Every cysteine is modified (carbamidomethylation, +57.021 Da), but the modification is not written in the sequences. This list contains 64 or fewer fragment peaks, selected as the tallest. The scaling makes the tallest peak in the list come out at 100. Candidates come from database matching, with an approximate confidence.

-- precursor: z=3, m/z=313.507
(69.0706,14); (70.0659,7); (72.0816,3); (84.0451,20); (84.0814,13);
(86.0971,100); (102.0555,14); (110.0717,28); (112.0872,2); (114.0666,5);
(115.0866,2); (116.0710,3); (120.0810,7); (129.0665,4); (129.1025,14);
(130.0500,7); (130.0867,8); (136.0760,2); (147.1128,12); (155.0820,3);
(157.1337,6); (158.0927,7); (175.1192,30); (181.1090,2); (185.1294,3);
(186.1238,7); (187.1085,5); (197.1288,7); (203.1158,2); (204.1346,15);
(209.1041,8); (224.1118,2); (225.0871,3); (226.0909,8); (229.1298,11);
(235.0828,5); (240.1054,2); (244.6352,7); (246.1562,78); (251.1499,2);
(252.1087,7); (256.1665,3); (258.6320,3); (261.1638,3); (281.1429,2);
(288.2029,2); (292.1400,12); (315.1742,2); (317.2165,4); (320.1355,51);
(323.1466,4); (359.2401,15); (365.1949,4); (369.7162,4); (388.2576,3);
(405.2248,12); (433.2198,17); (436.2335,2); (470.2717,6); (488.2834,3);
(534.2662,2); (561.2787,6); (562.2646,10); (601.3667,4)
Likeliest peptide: EAHLEIAR [99%]
Explained intensity: 64%
Backbone bonds with an ion: 6 of 7
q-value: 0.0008
Protein: NADH dehydrogenase [ubiquinone] 1 beta subcomplex subunit 11, mitochondrial (ndub-11, O44509)
Neutral mass: 937.499 Da
Ion assignments: y1 = 175.12; y2 = 246.16; y3 = 359.24; y4 = 488.28; y5 = 601.37; y6^2+ = 369.72; y1-17 = 158.09; y2-17 = 229.13; y4-18 = 470.27; b3-18 = 320.14; b4-18 = 433.22; b5-18 = 562.26; a1 = 102.06; internal IA-28 = 157.13; internal AH-28 = 181.11; internal IA = 185.13; internal AH = 209.10; internal HL = 251.15; imm. E-18 = 84.05; imm. L/I = 86.10; imm. H = 110.07; imm. R-17 = 112.09
Probable co-eluting peptide: INHAIAIGK [z=3] - y1 = 147.11; y2 = 204.13; y3 = 317.22; b3 = 365.19; y4 = 388.26; b4 = 436.23

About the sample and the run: Organisms in this study: Caenorhabditis elegans and Homo sapiens. Protease: trypsin. Instrument used: Q Exactive HF. Fragmentation used: HCD.